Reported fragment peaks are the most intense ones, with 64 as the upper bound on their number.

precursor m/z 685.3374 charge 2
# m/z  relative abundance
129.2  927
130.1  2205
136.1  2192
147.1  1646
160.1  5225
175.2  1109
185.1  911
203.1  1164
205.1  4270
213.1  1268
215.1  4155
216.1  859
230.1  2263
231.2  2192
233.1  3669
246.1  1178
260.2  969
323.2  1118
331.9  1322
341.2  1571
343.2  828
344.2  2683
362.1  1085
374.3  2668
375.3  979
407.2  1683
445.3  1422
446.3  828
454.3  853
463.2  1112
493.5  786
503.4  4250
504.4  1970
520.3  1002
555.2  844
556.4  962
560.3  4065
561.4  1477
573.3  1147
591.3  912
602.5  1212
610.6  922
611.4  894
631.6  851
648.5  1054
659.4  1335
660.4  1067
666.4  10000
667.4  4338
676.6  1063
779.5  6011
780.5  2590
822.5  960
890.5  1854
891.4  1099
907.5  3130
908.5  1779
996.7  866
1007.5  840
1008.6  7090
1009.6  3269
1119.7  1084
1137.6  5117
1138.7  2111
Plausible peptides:
- MTETQIYENIK	secure
Modified residues: none
Elemental formula: C59H96N14O21S
Monoisotopic mass: 1368.6595 Da
Mass error: +0.5 ppm
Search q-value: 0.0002
Precursor neutral mass: 1368.660 Da
Residues whose order the peaks leave open: M1-T2
Explained peaks: 129.2: y1-H2O+, 130.1: y1-NH3+, 136.1: Imm-Y, 147.1: y1+, 205.1: a2+, 215.1: b2-H2O+, 233.1: b2+, 260.2: y2+, 344.2: b3-H2O+, 362.1: b3+, 374.3: y3+, 375.3: y3+ isotope, 445.3: b4-H2O+ or y7-H2O++, 454.3: y7++, 463.2: b4+, 503.4: y4+, 573.3: b5-H2O+, 591.3: b5+, 666.4: y5+, 667.4: y5+ isotope, 676.6: parent-H2O++, 779.5: y6+, 780.5: y6+ isotope, 890.5: y7-NH3+, 891.4: y7-NH3+ isotope, 907.5: y7+, 908.5: y7+ isotope, 1008.6: y8+, 1009.6: y8+ isotope, 1137.6: y9+, 1138.7: y9+ isotope

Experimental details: The proteins had been digested by trypsin. The fragmentation method was HCD, and the measurements were made on Orbitrap Fusion. Expect fragment mass errors of up to 0.5 m/z.